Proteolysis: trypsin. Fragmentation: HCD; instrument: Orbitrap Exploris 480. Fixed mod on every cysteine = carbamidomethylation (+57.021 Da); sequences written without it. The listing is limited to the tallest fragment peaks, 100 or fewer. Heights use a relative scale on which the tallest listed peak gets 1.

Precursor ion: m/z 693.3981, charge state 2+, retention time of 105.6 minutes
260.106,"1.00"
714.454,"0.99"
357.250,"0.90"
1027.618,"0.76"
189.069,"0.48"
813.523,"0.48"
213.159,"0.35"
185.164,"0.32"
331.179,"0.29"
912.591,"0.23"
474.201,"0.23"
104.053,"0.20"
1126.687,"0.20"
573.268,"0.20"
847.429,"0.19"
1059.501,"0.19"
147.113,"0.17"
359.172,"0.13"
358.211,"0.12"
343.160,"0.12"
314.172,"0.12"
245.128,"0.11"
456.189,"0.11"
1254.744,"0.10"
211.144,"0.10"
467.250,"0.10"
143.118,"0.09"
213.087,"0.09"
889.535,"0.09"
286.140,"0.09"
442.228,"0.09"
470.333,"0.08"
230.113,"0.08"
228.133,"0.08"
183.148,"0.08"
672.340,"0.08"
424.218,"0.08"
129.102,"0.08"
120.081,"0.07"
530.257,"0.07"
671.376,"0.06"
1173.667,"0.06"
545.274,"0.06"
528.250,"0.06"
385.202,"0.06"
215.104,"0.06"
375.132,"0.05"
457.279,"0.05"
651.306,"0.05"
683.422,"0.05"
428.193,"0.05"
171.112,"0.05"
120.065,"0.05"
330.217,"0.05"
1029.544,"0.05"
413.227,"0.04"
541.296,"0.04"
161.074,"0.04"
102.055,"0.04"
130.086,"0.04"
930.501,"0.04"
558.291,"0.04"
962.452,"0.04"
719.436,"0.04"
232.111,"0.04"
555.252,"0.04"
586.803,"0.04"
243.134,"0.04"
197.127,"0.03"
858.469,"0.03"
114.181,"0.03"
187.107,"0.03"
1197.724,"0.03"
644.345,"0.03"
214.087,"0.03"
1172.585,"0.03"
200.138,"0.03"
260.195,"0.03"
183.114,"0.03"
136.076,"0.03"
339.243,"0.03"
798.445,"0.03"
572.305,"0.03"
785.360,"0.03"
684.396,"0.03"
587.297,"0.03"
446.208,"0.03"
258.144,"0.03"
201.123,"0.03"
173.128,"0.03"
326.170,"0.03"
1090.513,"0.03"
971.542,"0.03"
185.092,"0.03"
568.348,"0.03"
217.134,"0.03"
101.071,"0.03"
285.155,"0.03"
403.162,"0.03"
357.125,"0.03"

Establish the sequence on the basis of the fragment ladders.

Since the precursor at m/z 693.3981 has charge 2+, its neutral mass is 1384.782 Da.

In the y series, reading runs from the C-terminus and begins at water plus a proton (19.018):
y1 147.113: +128.095 = K
y2 260.195: +113.082 = L/I
y3 357.250: +97.055 = P
y4 470.333: +113.083 = L/I
y6 714.454: +244.121 = possibly F + P, or L/I + M (order not shown)
y7 813.523: +99.069 = V
y8 912.591: +99.068 = V
y9 1027.618: +115.027 = D
y10 1126.687: +99.069 = V
y11 1197.724: +71.037 = A
y12 1254.744: +57.020 = G
Mass difference, last y ion to MH+: 131.04 = M

We read the b series from the N-terminus, starting from a proton (1.007):
b2 189.069: +188.062 = possibly G + M, or S + T (order not shown)
b3 260.106: +71.037 = A
b4 359.172: +99.066 = V
b5 474.201: +115.029 = D
b6 573.268: +99.067 = V
b7 672.340: +99.072 = V
b? 1029.544: +357.204 = unidentified residues
Delta (MH+ - H2O - last b): 338.23 = unidentified residues

From these steps alone: MGAVDVV[244.121 Da]LPLK. L stands for leucine or isoleucine, which have the same mass.

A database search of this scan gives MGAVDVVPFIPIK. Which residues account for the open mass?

244.121 Da is PF, whose residues add up to 244.121.
Calculated mass 1384.779 Da; observed 1384.782 Da.

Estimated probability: 0.99
Peaks accounted for: 147.113: y1 | 260.195: y2 | 357.250: y3 | 470.333: y4 | 714.454: y6 | 813.523: y7 | 912.591: y8 | 1027.618: y9 | 1126.687: y10 | 1197.724: y11 | 1254.744: y12 | 189.069: b2 | 260.106: b3 | 359.172: b4 | 474.201: b5 | 573.268: b6 | 672.340: b7 | 1029.544: b10 | 129.102: y1-H2O | 130.086: y1-NH3 | 456.189: b5-H2O | 161.074: a2 | 232.111: a3 | 331.179: a4 | 446.208: a5 | 545.274: a6 | 644.345: a7 | 684.396: precursor-H2O++ | 143.118: int AV-CO | 171.112: int AV | 183.148: int IP-CO | 187.107: int VD-CO | 197.127: int VP | 211.144: int IP | 215.104: int VD | 217.134: int PF-CO | 228.133: int GAV | 245.128: int PF | 286.140: int AVD | 314.172: int VDV | 343.160: int GAVD | 358.211: int PFI | 457.279: int VPFI | 568.348: int PFIPI | 104.053: imm(M) | 120.081: imm(F)